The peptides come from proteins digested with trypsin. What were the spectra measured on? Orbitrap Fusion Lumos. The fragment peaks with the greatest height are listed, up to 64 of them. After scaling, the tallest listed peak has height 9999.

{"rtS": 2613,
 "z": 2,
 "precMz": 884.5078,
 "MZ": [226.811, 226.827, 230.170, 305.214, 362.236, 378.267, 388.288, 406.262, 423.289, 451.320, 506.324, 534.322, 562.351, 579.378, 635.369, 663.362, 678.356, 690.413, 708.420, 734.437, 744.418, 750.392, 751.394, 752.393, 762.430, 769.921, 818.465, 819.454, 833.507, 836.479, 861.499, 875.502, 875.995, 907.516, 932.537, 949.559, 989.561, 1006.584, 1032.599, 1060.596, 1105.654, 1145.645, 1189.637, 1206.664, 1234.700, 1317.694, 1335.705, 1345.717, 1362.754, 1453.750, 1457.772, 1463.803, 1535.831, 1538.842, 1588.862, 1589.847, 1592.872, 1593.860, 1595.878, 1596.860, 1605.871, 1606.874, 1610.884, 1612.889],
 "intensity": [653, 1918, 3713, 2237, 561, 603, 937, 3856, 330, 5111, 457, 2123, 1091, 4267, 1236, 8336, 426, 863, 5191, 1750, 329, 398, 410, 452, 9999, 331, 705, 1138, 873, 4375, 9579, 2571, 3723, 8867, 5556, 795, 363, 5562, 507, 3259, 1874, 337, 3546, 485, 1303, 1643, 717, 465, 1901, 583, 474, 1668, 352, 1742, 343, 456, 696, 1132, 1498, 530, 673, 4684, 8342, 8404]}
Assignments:
- 305.214: whole tag
- 378.267: a1
- 406.262: b1
- 451.320: y1
- 506.324: a2
- 534.322: b2
- 562.351: y2-NH3
- 579.378: y2
- 635.369: a3
- 663.362: b3
- 690.413: y3-H2O
- 708.420: y3
- 734.437: a4
- 744.418: b4-H2O
- 762.430: b4
- 818.465: y4-H2O
- 819.454: y4-NH3
- 833.507: a5
- 836.479: y4
- 861.499: b5
- 875.502: precursor-H2O++
- 875.995: precursor-NH3++
- 907.516: y5
- 932.537: b6
- 989.561: y6-NH3
- 1006.584: y6
- 1032.599: a7
- 1060.596: b7
- 1105.654: y7
- 1189.637: b8
- 1234.700: y8
- 1317.694: b9
- 1345.717: y9-NH3
- 1362.754: y9
ID: [+304.2071]-TQEVVAQEQK[+304.2071]
Reliability: 99%
Mods: a TMTpro tag on the N-terminus and a TMTpro tag on K10
Elemental formula: C64[13C]14H132N16[15N]4O25
Calculated mass: 1767.0024 Da
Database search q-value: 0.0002
Order not fixed by the main ion series: none